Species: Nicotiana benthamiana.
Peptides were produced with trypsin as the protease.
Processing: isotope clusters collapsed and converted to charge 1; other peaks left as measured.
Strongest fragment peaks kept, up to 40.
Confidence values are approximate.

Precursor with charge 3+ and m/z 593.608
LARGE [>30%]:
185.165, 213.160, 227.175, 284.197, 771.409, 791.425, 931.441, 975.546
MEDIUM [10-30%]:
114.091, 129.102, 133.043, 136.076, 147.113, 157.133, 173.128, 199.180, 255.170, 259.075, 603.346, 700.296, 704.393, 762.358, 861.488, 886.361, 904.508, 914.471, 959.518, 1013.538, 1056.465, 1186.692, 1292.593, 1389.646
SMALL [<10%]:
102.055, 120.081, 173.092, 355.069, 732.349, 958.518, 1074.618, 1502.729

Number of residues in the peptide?
Residue count: 15.

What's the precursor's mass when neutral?
Take the m/z, subtract 1.00728, multiply what remains by 3, and you get 1777.802 Da.

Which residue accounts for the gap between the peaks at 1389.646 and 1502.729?
The spacing comes out at 113.083. That corresponds to leucine or isoleucine (L/I), residue mass 113.084.

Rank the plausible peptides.
EM(+15.99)LPHVGIGEYC(+57.02)ETK
Confidence in the match: 0.99

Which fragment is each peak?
{"y1": 147.113, "y5": 700.296, "y7": 886.361, "y9": 1056.465, "y11": 1292.593, "y12": 1389.646, "y13": 1502.729, "y1-H2O": 129.102, "b2-H2O": 259.075, "b7-H2O": 762.358, "a1": 102.055, "imm. C(cam)": 133.043, "imm. Y": 136.076}

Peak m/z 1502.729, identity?
m/z 1502.729 represents y13, namely the last 13 residues (LPHVGIGEYCETK), charge 1+.

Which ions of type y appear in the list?
y1, y5, y7, y9, y11, y12 and y13.

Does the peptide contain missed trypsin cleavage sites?
Zero.